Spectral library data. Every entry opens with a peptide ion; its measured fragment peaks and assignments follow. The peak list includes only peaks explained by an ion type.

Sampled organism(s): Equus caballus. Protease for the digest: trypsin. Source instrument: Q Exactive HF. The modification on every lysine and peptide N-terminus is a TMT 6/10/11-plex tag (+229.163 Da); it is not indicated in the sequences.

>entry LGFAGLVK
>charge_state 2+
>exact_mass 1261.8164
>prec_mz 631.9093
(120.0810 : 58) immonium F;
(230.1700 : 999) cleaved tag;
(242.1498 : 18) internal AGL;
(315.2589 : 182) a1;
(343.2539 : 226) b1;
(376.2754 : 400) y1;
(400.2754 : 167) b2;
(475.3439 : 172) y2;
(519.3490 : 99) a3;
(547.3437 : 132) b3;
(588.4280 : 61) y3;
(590.3861 : 37) a4;
(618.3812 : 100) b4;
(622.9099 : 16) p-H2O^2+;
(645.4493 : 181) y4;
(675.4016 : 153) b5;
(716.4861 : 154) y5;
(760.4918 : 81) a6;
(788.4860 : 179) b6;
(859.5580 : 27) a7;
(863.5540 : 58) y6;
(887.5538 : 110) b7;
(920.5760 : 213) y7
Estimated confidence: 0.99

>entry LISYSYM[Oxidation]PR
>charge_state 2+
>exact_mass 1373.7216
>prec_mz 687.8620
(112.0872 : 41) immonium R-NH3;
(136.0756 : 221) immonium Y;
(158.0923 : 64) y1-NH3;
(175.1189 : 135) y1;
(230.1701 : 549) cleaved tag;
(255.1448 : 292) y2-NH3;
(272.1714 : 138) y2;
(315.2589 : 197) a1;
(343.2539 : 321) b1;
(355.2086 : 33) y3-CH4SO;
(428.3428 : 37) a2;
(456.3378 : 163) b2;
(525.3593 : 24) b3-H2O;
(543.3701 : 114) b3;
(605.3030 : 34) y5-CH4SO;
(655.8684 : 999) p-CH4SO^2+;
(678.4377 : 47) a4;
(678.8647 : 20) p-H2O^2+;
(706.4328 : 97) b4;
(765.4716 : 34) a5;
(768.3667 : 31) y6-CH4SO;
(775.4545 : 85) b5-H2O;
(793.4652 : 219) b5;
(855.3988 : 146) y7-CH4SO;
(919.3990 : 25) y7;
(928.5336 : 201) a6;
(938.5167 : 58) b6-H2O;
(956.5284 : 108) b6;
(968.4828 : 197) y8-CH4SO;
(1039.5656 : 73) b7-CH4SO
Estimated confidence: 0.99

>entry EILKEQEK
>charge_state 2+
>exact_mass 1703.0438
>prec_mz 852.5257
(230.1700 : 999) cleaved tag;
(331.2176 : 92) a1;
(359.2121 : 364) b1;
(376.2751 : 356) y1;
(444.3015 : 84) a2;
(472.2964 : 253) b2;
(505.3177 : 125) y2;
(557.3853 : 36) a3;
(560.3425 : 79) y5^2+;
(585.3802 : 188) b3;
(616.3477 : 40) y3-NH3;
(616.8830 : 72) y6^2+;
(633.3765 : 190) y3;
(664.8945 : 40) b7^2+;
(673.4269 : 207) y7^2+;
(744.4075 : 42) y4-H2O;
(762.4190 : 219) y4;
(843.5229 : 137) p-H2O^2+;
(914.6411 : 56) a4;
(942.6376 : 174) b4;
(1043.6891 : 37) a5;
(1071.6808 : 220) b5;
(1119.6761 : 176) y5;
(1171.7455 : 35) a6;
(1199.7385 : 100) b6;
(1232.7625 : 134) y6;
(1300.7889 : 51) a7;
(1328.7814 : 129) b7;
(1345.8458 : 135) y7
Estimated confidence: 0.98